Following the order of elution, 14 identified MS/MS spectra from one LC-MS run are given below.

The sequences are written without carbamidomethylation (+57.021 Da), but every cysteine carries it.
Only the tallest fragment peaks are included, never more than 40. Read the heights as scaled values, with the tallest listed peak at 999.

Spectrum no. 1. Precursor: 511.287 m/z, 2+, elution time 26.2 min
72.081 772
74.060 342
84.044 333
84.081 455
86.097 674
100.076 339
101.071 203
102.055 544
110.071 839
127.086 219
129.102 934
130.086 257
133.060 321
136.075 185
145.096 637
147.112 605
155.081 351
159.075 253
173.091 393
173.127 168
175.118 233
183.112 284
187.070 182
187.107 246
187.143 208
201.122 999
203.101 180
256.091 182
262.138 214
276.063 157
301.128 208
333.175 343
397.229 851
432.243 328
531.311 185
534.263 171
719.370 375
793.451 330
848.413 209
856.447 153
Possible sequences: {"EVPEHAVLK": "probable"}
Modified residues: none
Protein's organism: Sparus aurata
Ions assigned:
72.081 772 imm V
74.060 342 ?
84.044 333 imm E-18
84.081 455 imm K-17
86.097 674 imm L/I
100.076 339 ?
101.071 203 ?
102.055 544 a1
110.071 839 imm H
127.086 219 ?
129.102 934 y1-18
130.086 257 y1-17
133.060 321 ?
136.075 185 ?
145.096 637 ?
147.112 605 y1
155.081 351 ?
159.075 253 ?
173.091 393 ?
173.127 168 ?
175.118 233 ?
183.112 284 ?
187.070 182 ?
187.107 246 ?
187.143 208 ?
201.122 999 a2
203.101 180 ?
256.091 182 ?
262.138 214 ?
276.063 157 ?
301.128 208 ?
333.175 343 ?
397.229 851 y7^2
432.243 328 ?
531.311 185 ?
534.263 171 int PEHAV
719.370 375 ?
793.451 330 y7
848.413 209 ?
856.447 153 ?
Probable co-eluting peptide: ATEGMVVADK, 2+, precursor 510.76. Ions: 173.091 b2; 262.138 y2; 333.175 y3; 432.243 y4; 531.311 y5; 848.413 y8

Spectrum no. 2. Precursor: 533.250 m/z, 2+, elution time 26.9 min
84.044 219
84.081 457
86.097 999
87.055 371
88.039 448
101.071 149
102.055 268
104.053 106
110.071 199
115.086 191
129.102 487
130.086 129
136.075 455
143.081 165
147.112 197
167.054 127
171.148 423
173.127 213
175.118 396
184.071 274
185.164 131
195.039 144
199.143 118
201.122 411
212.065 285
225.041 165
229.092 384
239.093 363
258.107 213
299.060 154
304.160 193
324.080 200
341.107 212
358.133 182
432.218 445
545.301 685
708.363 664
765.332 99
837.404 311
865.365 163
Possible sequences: {"NNEYLQER": "confident"}
Modified residues: none
Protein's organism: Sparus aurata
Ions assigned:
84.044 219 imm E-18
84.081 457 ?
86.097 999 imm L/I
87.055 371 a1
88.039 448 ?
101.071 149 imm Q
102.055 268 imm E
104.053 106 ?
110.071 199 ?
115.086 191 ?
129.102 487 ?
130.086 129 ?
136.075 455 imm Y
143.081 165 ?
147.112 197 ?
167.054 127 ?
171.148 423 ?
173.127 213 ?
175.118 396 y1
184.071 274 ?
185.164 131 ?
195.039 144 ?
199.143 118 ?
201.122 411 ?
212.065 285 b2-17
225.041 165 ?
229.092 384 b2
239.093 363 ?
258.107 213 int QE
299.060 154 ?
304.160 193 y2
324.080 200 ?
341.107 212 b3-17
358.133 182 b3
432.218 445 y3
545.301 685 y4
708.363 664 y5
765.332 99 ?
837.404 311 y6
865.365 163 ?

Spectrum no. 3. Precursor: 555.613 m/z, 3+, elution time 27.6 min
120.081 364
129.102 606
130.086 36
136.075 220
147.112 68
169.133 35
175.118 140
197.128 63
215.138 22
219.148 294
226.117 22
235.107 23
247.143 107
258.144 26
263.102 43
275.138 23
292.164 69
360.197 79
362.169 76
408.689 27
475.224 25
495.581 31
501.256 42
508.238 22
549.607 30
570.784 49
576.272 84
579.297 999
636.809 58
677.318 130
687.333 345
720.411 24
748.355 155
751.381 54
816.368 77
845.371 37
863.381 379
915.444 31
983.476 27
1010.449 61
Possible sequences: {"YKTDPQTERELER": "probable"}
Modified residues: none
Protein's organism: Sparus aurata
Ions assigned:
120.081 364 ?
129.102 606 ?
130.086 36 ?
136.075 220 imm Y
147.112 68 ?
169.133 35 ?
175.118 140 y1
197.128 63 ?
215.138 22 ?
219.148 294 ?
226.117 22 int PQ
235.107 23 ?
247.143 107 ?
258.144 26 ?
263.102 43 ?
275.138 23 b2-17
292.164 69 b2
360.197 79 ?
362.169 76 ?
408.689 27 ?
475.224 25 ?
495.581 31 ?
501.256 42 y12^3
508.238 22 b4
549.607 30 precursor-18^3
570.784 49 y9-17^2
576.272 84 ?
579.297 999 y9^2
636.809 58 y10^2
677.318 130 ?
687.333 345 y11^2
720.411 24 ?
748.355 155 ?
751.381 54 y12^2
816.368 77 ?
845.371 37 ?
863.381 379 ?
915.444 31 y7-17
983.476 27 ?
1010.449 61 ?
Probable co-eluting peptide: VFDATTDNAR, 2+, precursor 555.26. Ions: 247.143 b2; 360.197 y3; 362.169 b3; 475.224 y4; 576.272 y5; 677.318 y6; 748.355 y7; 863.381 y8; 1010.449 y9

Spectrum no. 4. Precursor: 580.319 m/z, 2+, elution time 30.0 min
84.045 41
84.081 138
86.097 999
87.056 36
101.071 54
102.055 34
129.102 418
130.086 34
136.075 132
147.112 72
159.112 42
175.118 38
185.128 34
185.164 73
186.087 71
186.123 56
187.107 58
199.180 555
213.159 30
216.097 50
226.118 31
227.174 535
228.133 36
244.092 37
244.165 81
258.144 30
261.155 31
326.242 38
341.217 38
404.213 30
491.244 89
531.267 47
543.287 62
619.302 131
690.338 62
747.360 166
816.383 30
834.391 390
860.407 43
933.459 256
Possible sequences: {"LLVSGAGASQEK": "confident"}
Modified residues: none
Protein's organism: Sparus aurata
Ions assigned:
84.045 41 imm E-18
84.081 138 imm K-17
86.097 999 imm L/I
87.056 36 ?
101.071 54 imm Q
102.055 34 imm E
129.102 418 y1-18
130.086 34 y1-17
136.075 132 ?
147.112 72 y1
159.112 42 int VS-28
175.118 38 ?
185.128 34 ?
185.164 73 int LV-28
186.087 71 int GAG
186.123 56 ?
187.107 58 int VS
199.180 555 a2
213.159 30 int LV
216.097 50 int SQ
226.118 31 ?
227.174 535 b2
228.133 36 ?
244.092 37 ?
244.165 81 ?
258.144 30 y2-18
261.155 31 ?
326.242 38 b3
341.217 38 ?
404.213 30 y3
491.244 89 y4
531.267 47 ?
543.287 62 ?
619.302 131 y6
690.338 62 y7
747.360 166 y8
816.383 30 y9-18
834.391 390 y9
860.407 43 ?
933.459 256 y10

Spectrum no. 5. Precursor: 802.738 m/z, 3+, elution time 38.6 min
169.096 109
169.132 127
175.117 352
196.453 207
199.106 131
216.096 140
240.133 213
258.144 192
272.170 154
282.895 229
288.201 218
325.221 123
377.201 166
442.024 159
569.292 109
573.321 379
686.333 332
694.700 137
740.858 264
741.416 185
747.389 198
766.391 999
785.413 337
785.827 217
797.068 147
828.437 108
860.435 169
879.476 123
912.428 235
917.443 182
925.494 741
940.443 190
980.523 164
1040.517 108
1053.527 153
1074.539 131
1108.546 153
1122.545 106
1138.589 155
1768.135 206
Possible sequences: {"VTNISHSSNISQSATLPHQTQR": "probable"}
Modified residues: none
Protein's organism: Sparus aurata
Ions assigned:
169.096 109 ?
169.132 127 ?
175.117 352 y1
196.453 207 ?
199.106 131 ?
216.096 140 ?
240.133 213 ?
258.144 192 ?
272.170 154 ?
282.895 229 ?
288.201 218 ?
325.221 123 ?
377.201 166 ?
442.024 159 ?
569.292 109 ?
573.321 379 ?
686.333 332 ?
694.700 137 ?
740.858 264 ?
741.416 185 ?
747.389 198 ?
766.391 999 y6
785.413 337 ?
785.827 217 ?
797.068 147 precursor-17^3
828.437 108 ?
860.435 169 b17-18^2
879.476 123 y7
912.428 235 ?
917.443 182 ?
925.494 741 ?
940.443 190 b9
980.523 164 y8
1040.517 108 ?
1053.527 153 b10
1074.539 131 ?
1108.546 153 ?
1122.545 106 b11-18
1138.589 155 y10
1768.135 206 ?
Probable co-eluting peptide: KEEEVAPEPVKEDPSPAPVTEK, 3+, precursor 802.41. Ions: 258.144 b2; 377.201 y3; 573.321 y5; 686.333 b6; 828.437 y8; 912.428 b8; 925.494 y9; 1040.517 y10; 1108.546 b10

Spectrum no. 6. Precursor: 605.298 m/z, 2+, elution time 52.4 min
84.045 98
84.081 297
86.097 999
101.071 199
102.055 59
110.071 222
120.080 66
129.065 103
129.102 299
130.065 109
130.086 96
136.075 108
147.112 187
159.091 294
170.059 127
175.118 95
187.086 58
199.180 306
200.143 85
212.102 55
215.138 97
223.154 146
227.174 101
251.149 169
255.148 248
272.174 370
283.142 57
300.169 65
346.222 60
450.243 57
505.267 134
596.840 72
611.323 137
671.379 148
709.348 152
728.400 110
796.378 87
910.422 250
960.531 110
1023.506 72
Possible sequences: {"WLNSPNSYTK": "confident"}
Modified residues: none
Protein's organism: Sparus aurata
Ions assigned:
84.045 98 ?
84.081 297 imm K-17
86.097 999 imm L/I
101.071 199 ?
102.055 59 ?
110.071 222 ?
120.080 66 ?
129.065 103 ?
129.102 299 y1-18
130.065 109 ?
130.086 96 y1-17
136.075 108 imm Y
147.112 187 y1
159.091 294 imm W
170.059 127 ?
175.118 95 ?
187.086 58 ?
199.180 306 ?
200.143 85 ?
212.102 55 int PN
215.138 97 ?
223.154 146 ?
227.174 101 ?
251.149 169 ?
255.148 248 ?
272.174 370 a2
283.142 57 ?
300.169 65 b2
346.222 60 ?
450.243 57 ?
505.267 134 ?
596.840 72 ?
611.323 137 ?
671.379 148 ?
709.348 152 y6
728.400 110 ?
796.378 87 y7
910.422 250 y8
960.531 110 ?
1023.506 72 y9

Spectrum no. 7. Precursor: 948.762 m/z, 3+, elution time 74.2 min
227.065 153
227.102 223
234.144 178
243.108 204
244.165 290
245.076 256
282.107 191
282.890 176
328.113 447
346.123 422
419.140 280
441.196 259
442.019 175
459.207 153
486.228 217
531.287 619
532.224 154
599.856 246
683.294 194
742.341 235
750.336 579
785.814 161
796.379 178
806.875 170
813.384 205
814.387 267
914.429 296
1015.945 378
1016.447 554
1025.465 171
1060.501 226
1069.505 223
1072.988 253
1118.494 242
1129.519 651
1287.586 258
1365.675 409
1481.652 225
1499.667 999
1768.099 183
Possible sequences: {"EDTLQNISTDDLPDSASQTAQQHDSK": "confident"}
Modified residues: none
Protein's organism: Sparus aurata
Ions assigned:
227.065 153 b2-18
227.102 223 ?
234.144 178 y2
243.108 204 int QN
244.165 290 ?
245.076 256 b2
282.107 191 ?
282.890 176 ?
328.113 447 b3-18
346.123 422 b3
419.140 280 int STDD
441.196 259 b4-18
442.019 175 ?
459.207 153 b4
486.228 217 y4
531.287 619 ?
532.224 154 ?
599.856 246 ?
683.294 194 b6-18
742.341 235 y6
750.336 579 y14^2
785.814 161 ?
796.379 178 b7-18
806.875 170 y15^2
813.384 205 y7
814.387 267 b7
914.429 296 y8
1015.945 378 y19^2
1016.447 554 y19^2+i
1025.465 171 y9-17
1060.501 226 ?
1069.505 223 ?
1072.988 253 ?
1118.494 242 ?
1129.519 651 y10
1287.586 258 y12
1365.675 409 ?
1481.652 225 y14-18
1499.667 999 y14
1768.099 183 ?

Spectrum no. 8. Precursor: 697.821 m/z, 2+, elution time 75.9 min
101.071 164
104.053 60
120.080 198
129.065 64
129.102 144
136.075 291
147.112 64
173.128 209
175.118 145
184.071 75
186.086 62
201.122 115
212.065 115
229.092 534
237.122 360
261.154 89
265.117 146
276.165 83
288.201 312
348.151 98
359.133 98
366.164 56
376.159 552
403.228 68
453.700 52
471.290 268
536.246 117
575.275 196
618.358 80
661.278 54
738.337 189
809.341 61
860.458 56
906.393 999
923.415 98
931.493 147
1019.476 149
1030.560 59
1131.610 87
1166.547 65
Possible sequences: {"NNFLPSADMETR": "confident"}
Modified residues: none
Protein's organism: Sparus aurata
Ions assigned:
101.071 164 ?
104.053 60 imm M
120.080 198 imm F
129.065 64 ?
129.102 144 ?
136.075 291 ?
147.112 64 ?
173.128 209 ?
175.118 145 y1
184.071 75 ?
186.086 62 ?
201.122 115 ?
212.065 115 b2-17
229.092 534 b2
237.122 360 ?
261.154 89 ?
265.117 146 ?
276.165 83 y2
288.201 312 ?
348.151 98 ?
359.133 98 b3-17
366.164 56 ?
376.159 552 b3
403.228 68 ?
453.700 52 y8^2
471.290 268 ?
536.246 117 y4
575.275 196 ?
618.358 80 ?
661.278 54 ?
738.337 189 ?
809.341 61 y7
860.458 56 ?
906.393 999 y8
923.415 98 ?
931.493 147 ?
1019.476 149 y9
1030.560 59 ?
1131.610 87 ?
1166.547 65 y10
Probable co-eluting peptide: TYTVANQFPLNK, 2+, precursor 698.37. Ions: 147.112 y1; 261.154 y2; 265.117 b2; 366.164 b3; 471.290 y4; 618.358 y5; 860.458 y7; 931.493 y8; 1030.560 y9; 1131.610 y10

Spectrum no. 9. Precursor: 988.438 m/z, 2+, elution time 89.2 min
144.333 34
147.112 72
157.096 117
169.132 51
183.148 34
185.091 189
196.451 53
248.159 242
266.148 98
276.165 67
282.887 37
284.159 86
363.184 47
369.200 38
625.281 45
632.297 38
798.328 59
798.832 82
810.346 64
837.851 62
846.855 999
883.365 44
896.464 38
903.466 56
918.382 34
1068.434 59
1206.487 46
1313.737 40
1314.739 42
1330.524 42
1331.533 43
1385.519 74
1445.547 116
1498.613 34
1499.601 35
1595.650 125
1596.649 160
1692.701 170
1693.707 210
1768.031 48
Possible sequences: {"SPVPPLEEEDEEFDDTK": "confident"}
Modified residues: none
Protein's organism: Sparus aurata
Ions assigned:
144.333 34 ?
147.112 72 y1
157.096 117 a2
169.132 51 ?
183.148 34 ?
185.091 189 b2
196.451 53 ?
248.159 242 y2
266.148 98 b3-18
276.165 67 ?
282.887 37 ?
284.159 86 b3
363.184 47 y3
369.200 38 ?
625.281 45 y5
632.297 38 ?
798.328 59 y13^2
798.832 82 y13^2+i
810.346 64 ?
837.851 62 y14-18^2
846.855 999 y14^2
883.365 44 y7
896.464 38 ?
903.466 56 ?
918.382 34 ?
1068.434 59 ?
1206.487 46 ?
1313.737 40 ?
1314.739 42 ?
1330.524 42 ?
1331.533 43 ?
1385.519 74 y11
1445.547 116 ?
1498.613 34 ?
1499.601 35 ?
1595.650 125 y13
1596.649 160 y13+i
1692.701 170 y14
1693.707 210 y14+i
1768.031 48 ?

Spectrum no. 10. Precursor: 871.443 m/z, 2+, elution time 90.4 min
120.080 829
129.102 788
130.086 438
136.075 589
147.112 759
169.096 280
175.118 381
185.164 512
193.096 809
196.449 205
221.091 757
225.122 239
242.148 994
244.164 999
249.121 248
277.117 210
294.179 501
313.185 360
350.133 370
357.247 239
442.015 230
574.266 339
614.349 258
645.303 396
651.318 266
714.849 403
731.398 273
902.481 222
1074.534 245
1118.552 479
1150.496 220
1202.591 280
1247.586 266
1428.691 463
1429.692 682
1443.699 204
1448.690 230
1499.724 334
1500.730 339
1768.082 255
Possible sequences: {"IQAPEQDEVLQSIDR as its M+1 isotope": "probable"}
Modified residues: none
Ions assigned:
120.080 829 ?
129.102 788 ?
130.086 438 ?
136.075 589 ?
147.112 759 ?
169.096 280 ?
175.118 381 y1
185.164 512 ?
193.096 809 ?
196.449 205 ?
221.091 757 ?
225.122 239 b2-17
242.148 994 b2
244.164 999 ?
249.121 248 ?
277.117 210 ?
294.179 501 ?
313.185 360 b3
350.133 370 ?
357.247 239 ?
442.015 230 ?
574.266 339 ?
614.349 258 ?
645.303 396 ?
651.318 266 ?
714.849 403 y12^2
731.398 273 y6
902.481 222 ?
1074.534 245 y9
1118.552 479 ?
1150.496 220 ?
1202.591 280 y10
1247.586 266 ?
1428.691 463 y12
1429.692 682 y12+i
1443.699 204 ?
1448.690 230 ?
1499.724 334 y13
1500.730 339 y13+i
1768.082 255 ?

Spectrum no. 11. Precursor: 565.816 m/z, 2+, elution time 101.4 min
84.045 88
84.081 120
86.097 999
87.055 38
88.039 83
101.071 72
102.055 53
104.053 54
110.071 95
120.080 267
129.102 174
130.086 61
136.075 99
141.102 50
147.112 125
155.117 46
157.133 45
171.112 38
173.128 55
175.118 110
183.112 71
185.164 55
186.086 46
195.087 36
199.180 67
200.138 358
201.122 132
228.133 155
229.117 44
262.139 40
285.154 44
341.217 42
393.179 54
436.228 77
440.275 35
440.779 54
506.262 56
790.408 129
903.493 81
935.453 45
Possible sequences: {"NLIGQVIMDK": "confident"}
Modified residues: none
Protein's organism: Sparus aurata
Ions assigned:
84.045 88 imm Q-17
84.081 120 imm K-17
86.097 999 imm L/I
87.055 38 a1
88.039 83 imm D
101.071 72 imm Q
102.055 53 ?
104.053 54 imm M
110.071 95 ?
120.080 267 ?
129.102 174 y1-18
130.086 61 y1-17
136.075 99 ?
141.102 50 ?
147.112 125 y1
155.117 46 ?
157.133 45 ?
171.112 38 int IG
173.128 55 ?
175.118 110 ?
183.112 71 ?
185.164 55 ?
186.086 46 int GQ
195.087 36 ?
199.180 67 ?
200.138 358 a2
201.122 132 ?
228.133 155 b2
229.117 44 ?
262.139 40 y2
285.154 44 int GQV
341.217 42 b3
393.179 54 y3
436.228 77 ?
440.275 35 ?
440.779 54 ?
506.262 56 y4
790.408 129 y7
903.493 81 y8
935.453 45 ?

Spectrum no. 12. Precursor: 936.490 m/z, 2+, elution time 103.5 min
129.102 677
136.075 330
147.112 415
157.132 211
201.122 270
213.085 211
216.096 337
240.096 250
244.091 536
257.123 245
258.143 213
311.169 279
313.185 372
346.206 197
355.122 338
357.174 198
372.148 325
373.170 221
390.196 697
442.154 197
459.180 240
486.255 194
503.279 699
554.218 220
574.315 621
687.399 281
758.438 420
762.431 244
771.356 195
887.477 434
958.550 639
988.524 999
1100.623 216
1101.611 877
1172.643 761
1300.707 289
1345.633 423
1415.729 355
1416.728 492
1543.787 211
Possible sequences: {"ISQQDQALTEALALNEK": "confident"}
Modified residues: none
Protein's organism: Sparus aurata
Ions assigned:
129.102 677 y1-18
136.075 330 ?
147.112 415 y1
157.132 211 ?
201.122 270 b2
213.085 211 ?
216.096 337 int SQ
240.096 250 ?
244.091 536 int QD
257.123 245 int QQ
258.143 213 y2-18
311.169 279 b3-18
313.185 372 int QAL
346.206 197 ?
355.122 338 ?
357.174 198 int LNE
372.148 325 int QQD
373.170 221 y3-17
390.196 697 y3
442.154 197 ?
459.180 240 int SQQD
486.255 194 y4-17
503.279 699 y4
554.218 220 ?
574.315 621 y5
687.399 281 y6
758.438 420 y7
762.431 244 ?
771.356 195 b7
887.477 434 y8
958.550 639 ?
988.524 999 y9
1100.623 216 ?
1101.611 877 y10
1172.643 761 y11
1300.707 289 y12
1345.633 423 ?
1415.729 355 y13
1416.728 492 y13+i
1543.787 211 y14

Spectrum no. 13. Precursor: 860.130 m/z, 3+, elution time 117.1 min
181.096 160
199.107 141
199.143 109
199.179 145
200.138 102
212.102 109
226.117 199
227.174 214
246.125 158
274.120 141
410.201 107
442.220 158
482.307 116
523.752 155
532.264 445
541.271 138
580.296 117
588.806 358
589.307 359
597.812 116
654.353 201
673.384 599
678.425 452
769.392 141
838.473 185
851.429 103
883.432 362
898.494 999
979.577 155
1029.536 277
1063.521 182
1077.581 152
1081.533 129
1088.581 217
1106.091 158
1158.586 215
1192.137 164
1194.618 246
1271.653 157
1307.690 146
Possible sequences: {"RQDLQQNPTILLEMPQPTSQLK": "probable"}
Modified residues: none
Protein's organism: Sparus aurata
Ions assigned:
181.096 160 int PT-18
199.107 141 int PT
199.143 109 ?
199.179 145 int IL-28
200.138 102 ?
212.102 109 int NP
226.117 199 int PQ
227.174 214 int IL
246.125 158 ?
274.120 141 ?
410.201 107 ?
442.220 158 b7^2
482.307 116 ?
523.752 155 ?
532.264 445 b9-18^2
541.271 138 b9^2
580.296 117 ?
588.806 358 b10-18^2
589.307 359 b10-18^2+i
597.812 116 b10^2
654.353 201 b11^2
673.384 599 y6
678.425 452 ?
769.392 141 b6
838.473 185 ?
851.429 103 ?
883.432 362 b7
898.494 999 y8
979.577 155 ?
1029.536 277 y9
1063.521 182 b9-18
1077.581 152 ?
1081.533 129 b9
1088.581 217 ?
1106.091 158 ?
1158.586 215 y10
1192.137 164 ?
1194.618 246 b10
1271.653 157 y11
1307.690 146 b11

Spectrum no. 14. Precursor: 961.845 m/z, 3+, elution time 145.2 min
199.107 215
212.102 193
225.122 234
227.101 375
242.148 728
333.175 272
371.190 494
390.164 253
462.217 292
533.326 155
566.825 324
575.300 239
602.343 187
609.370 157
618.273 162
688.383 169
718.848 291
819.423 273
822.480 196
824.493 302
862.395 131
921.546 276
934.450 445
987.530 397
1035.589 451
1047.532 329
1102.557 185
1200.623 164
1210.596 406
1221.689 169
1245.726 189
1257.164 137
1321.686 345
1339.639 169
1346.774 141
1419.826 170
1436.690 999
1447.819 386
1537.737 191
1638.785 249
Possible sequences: {"LQEIALRPNPLTTPEYIDMLIEGEK": "confident"}
Modified residues: none
Protein's organism: Sparus aurata
Ions assigned:
199.107 215 int TP
212.102 193 int PN
225.122 234 b2-17
227.101 375 int PE
242.148 728 b2
333.175 272 y3
371.190 494 b3
390.164 253 int PEY
462.217 292 y4
533.326 155 ?
566.825 324 b10^2
575.300 239 y5
602.343 187 ?
609.370 157 ?
618.273 162 int PEYID
688.383 169 y6
718.848 291 y12^2
819.423 273 y7
822.480 196 ?
824.493 302 b7
862.395 131 ?
921.546 276 b8
934.450 445 y8
987.530 397 ?
1035.589 451 b9
1047.532 329 y9
1102.557 185 ?
1200.623 164 y21^2
1210.596 406 y10
1221.689 169 ?
1245.726 189 b11
1257.164 137 y22^2
1321.686 345 y23^2
1339.639 169 y11
1346.774 141 b12
1419.826 170 a13
1436.690 999 y12
1447.819 386 b13
1537.737 191 y13
1638.785 249 y14

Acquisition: The sample was taken from Sparus aurata. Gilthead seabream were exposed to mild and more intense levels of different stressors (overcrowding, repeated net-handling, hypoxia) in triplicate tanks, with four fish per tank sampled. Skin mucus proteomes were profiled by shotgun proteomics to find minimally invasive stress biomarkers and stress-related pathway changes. Recorded for this sample: material: skin mucus; treatment: repeated net-handling. The protease used was trypsin. Data acquired on Q Exactive.